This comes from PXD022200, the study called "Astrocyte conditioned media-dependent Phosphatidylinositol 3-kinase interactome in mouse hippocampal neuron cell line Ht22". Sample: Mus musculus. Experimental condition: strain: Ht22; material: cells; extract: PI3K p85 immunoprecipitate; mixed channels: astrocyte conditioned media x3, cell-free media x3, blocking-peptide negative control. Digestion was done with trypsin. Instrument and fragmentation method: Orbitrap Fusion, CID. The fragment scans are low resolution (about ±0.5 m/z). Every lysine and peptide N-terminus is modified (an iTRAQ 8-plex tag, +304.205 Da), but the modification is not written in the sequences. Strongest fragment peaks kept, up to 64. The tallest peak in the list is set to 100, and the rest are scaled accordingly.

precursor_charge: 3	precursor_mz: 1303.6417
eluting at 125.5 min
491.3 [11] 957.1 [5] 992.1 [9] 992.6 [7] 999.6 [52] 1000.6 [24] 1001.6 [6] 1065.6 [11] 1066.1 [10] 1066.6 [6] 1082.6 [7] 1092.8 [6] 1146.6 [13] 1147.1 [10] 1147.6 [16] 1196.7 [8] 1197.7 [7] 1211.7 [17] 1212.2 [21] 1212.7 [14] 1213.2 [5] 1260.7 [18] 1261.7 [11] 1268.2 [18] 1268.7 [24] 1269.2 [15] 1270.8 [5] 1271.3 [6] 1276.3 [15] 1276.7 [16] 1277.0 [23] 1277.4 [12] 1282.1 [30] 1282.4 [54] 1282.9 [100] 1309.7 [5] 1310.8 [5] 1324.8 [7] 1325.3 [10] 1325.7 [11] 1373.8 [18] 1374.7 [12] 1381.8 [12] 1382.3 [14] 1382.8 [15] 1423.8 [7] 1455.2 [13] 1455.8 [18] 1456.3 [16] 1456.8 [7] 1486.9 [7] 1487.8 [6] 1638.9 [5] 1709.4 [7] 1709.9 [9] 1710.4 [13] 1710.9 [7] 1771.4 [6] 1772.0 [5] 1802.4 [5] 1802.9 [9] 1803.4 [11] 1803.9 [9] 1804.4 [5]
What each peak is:
999.6 → y8
1146.6 → y9 +M(+15.99)
1260.7 → y10 +N
1373.8 → y11 +L
1486.9 → y12 +I
1709.9 → y25^2
491.3 → b2 +AD
957.1 → b11^2
992.6 → b12^2 +A
1066.1 → b13^2 +F
1147.6 → b14^2 +Y
1212.2 → b15^2 +E
1268.7 → b16^2 +I
1325.3 → b17^2 +L
1382.3 → b18^2 +N
1455.8 → b19^2 +M(+15.99)
1000.6 → y8 M+1
1261.7 → y10 M+1
1374.7 → y11 M+1
1487.8 → y12 M+1
Rank 1: ADNNFNKEQQN(+0.98)AFYEILNM(+15.99)PNLNEEQR
Confidence in the match: unlikely
Lower-ranked matches: ADNNFNKEQQNAFYEILNM(+15.99)PNLNEEQR as its M+1 isotope [unlikely]; ADNNFNKEQ(+0.98)QNAFYEILNM(+15.99)PNLNEEQR [unlikely]; ADNNFNKEQQ(+0.98)NAFYEILNM(+15.99)PNLNEEQR [unlikely]